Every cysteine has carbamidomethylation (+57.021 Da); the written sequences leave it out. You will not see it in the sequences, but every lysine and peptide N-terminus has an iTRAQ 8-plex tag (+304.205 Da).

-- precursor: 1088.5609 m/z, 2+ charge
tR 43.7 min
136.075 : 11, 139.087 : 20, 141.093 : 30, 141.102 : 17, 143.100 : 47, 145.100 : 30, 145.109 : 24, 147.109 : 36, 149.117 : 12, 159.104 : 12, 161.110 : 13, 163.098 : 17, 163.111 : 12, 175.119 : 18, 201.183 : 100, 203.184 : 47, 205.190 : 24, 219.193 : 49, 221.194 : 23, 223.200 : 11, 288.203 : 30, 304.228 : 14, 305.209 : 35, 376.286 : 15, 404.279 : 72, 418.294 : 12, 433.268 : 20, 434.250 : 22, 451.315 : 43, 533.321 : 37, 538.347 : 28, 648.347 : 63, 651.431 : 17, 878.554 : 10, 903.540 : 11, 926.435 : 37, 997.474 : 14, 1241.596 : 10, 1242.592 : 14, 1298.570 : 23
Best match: VEDYDAADDVQLSK - 99%
PTMs: only the fixed ones
Elemental formula: C80[13C]14H150N22[15N]2O34
Monoisotopic mass: 2175.1157 Da
Precursor error: -3.9 ppm
Share of listed intensity explained: 37%
Backbone bonds with an ion: 9 of 13
Protein's organism: Homo sapiens
Order taken from the database: Y4-D5, A7-D9, V10-Q11
Matched peaks: {"b1": 404.279, "b3": 648.347, "y1": 451.315, "b2": 533.321, "b5": 926.435, "cleaved tag": 305.209, "y2": 538.347, "b9": 1298.570, "y3": 651.431, "a1": 376.286, "b6": 997.474, "immonium Y": 136.075, "y5": 878.554}

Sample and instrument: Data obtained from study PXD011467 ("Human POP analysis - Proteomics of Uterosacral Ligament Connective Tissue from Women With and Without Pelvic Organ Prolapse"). Organism: Homo sapiens. The study looks for proteins that differ in uterosacral ligament connective tissue between women with pelvic organ prolapse and control women. Tissue from four prolapse patients and four controls was labelled with iTRAQ, and the labelled samples were pooled and analysed together; candidates were checked by western blot. Sample details: material: uterosacral ligament connective tissue. Cleaved with trypsin. The experiment used Q Exactive as its mass spectrometer.